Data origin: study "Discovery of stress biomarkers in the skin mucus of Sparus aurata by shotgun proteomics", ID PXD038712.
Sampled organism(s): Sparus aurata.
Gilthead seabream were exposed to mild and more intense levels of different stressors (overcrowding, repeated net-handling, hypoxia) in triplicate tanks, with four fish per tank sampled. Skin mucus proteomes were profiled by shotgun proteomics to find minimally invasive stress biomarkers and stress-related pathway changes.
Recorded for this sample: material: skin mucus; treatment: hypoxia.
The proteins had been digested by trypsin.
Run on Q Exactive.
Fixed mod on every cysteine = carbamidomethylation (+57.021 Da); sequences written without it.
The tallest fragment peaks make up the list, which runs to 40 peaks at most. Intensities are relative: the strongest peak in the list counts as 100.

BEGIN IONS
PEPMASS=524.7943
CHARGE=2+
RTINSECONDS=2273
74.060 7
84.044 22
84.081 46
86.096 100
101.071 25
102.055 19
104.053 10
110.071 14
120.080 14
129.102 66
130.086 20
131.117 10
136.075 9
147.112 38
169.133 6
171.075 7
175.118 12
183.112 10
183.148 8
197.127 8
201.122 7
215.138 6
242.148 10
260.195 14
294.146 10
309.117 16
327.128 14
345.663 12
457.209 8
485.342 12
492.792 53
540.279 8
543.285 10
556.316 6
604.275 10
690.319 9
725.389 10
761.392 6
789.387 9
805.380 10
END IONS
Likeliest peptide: RGTVEM[+15.9949]VLK
Posterior probability: 98%
Other possibilities: none found
Explained intensity: 65%
From protein: Desmoplakin b (LOC115591463, A0A671W225)
Species: Sparus aurata
Observed mass: 1047.574 Da
Order taken from the database: R1-E5
Peak annotations: 74.060 Imm-T | 84.044 Imm-E-H2O | 84.081 Imm-K-NH3 | 86.096 Imm-L/I | 102.055 Imm-E | 104.053 Imm-M | 129.102 y1-H2O | 130.086 y1-NH3 | 147.112 y1 | 260.195 y2 | 345.663 b6²⁺ | 492.792 precursor-CH4SO²⁺ | 543.285 b5 | 690.319 b6 | 725.389 b7-CH4SO | 761.392 a7 | 789.387 b7